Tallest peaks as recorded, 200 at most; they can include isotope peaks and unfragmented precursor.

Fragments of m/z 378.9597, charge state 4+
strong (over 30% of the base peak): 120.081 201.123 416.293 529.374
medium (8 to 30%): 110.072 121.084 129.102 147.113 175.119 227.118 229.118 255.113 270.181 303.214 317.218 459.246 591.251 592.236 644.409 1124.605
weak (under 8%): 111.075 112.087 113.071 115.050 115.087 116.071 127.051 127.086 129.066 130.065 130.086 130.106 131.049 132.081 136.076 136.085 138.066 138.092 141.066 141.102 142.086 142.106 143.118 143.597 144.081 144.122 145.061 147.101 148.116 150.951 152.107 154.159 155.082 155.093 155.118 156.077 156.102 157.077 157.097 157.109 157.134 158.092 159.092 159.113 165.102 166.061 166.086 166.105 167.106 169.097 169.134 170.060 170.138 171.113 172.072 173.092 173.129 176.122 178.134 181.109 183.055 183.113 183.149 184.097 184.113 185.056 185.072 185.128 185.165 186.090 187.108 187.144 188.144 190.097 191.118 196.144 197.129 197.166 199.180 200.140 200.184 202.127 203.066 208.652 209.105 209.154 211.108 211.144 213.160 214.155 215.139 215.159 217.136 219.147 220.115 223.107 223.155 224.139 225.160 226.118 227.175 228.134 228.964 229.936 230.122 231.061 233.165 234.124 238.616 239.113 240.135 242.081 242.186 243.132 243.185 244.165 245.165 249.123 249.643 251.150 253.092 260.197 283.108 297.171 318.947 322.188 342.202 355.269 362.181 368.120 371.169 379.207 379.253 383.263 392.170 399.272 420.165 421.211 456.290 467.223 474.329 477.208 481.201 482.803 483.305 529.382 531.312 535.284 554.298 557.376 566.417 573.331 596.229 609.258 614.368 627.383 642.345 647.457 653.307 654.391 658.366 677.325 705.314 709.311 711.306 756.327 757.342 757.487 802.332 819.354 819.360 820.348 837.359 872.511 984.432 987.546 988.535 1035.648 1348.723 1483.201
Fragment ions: 110.072 immonium H, 111.075 immonium H M+1, 112.087 immonium R-NH3, 120.081 immonium F, 121.084 immonium F M+1, 143.597 y2-NH3++, 157.109 y1-H2O+, 158.092 y1-NH3+, 175.119 y1+, 176.122 y1+ M+1, 200.140 y3-NH3++, 208.652 y3++, 209.154 y3++ M+1, 303.214 y2+, 342.202 int(IDI), 355.269 int(ILK), 368.120 int(HDD), 379.207 int(QIH), 399.272 y3-NH3+, 416.293 y3+, 481.201 int(IHDD), 529.382 y4+, 554.298 y9-NH3++, 627.383 y5-NH3+, 644.409 y5+, 756.327 b6+, 757.487 y6+, 872.511 y7+, 984.432 b8+, 987.546 y8+, 1124.605 y9+, 1348.723 y11-NH3+
Likeliest peptide: FQIHDDIDILKR, probability 99%
Mods: none | Elemental formula: C68H109N19O20 | Theoretical neutral mass: 1511.8096 Da | Mass error: +0.0 ppm | Share of listed intensity explained: 39% | Backbone bonds with an ion: 9 of 11 | Stretches of unproven order: F1-I3

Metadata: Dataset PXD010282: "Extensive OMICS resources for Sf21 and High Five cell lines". The study covers Spodoptera frugiperda and Trichoplusia ni. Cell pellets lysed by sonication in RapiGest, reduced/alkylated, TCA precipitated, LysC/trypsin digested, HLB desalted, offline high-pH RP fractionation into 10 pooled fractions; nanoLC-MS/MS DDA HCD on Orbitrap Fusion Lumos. Sample conditions: strain: Sf21; material: cells; extract: tryptic peptides, high pH reversed-phase prefractionated; method: MaxQuant Andromeda peak list, HCD FTMS. Protease: trypsin. The peak lists were processed by MaxQuant, which moves fragments of known charge to their 1+ m/z.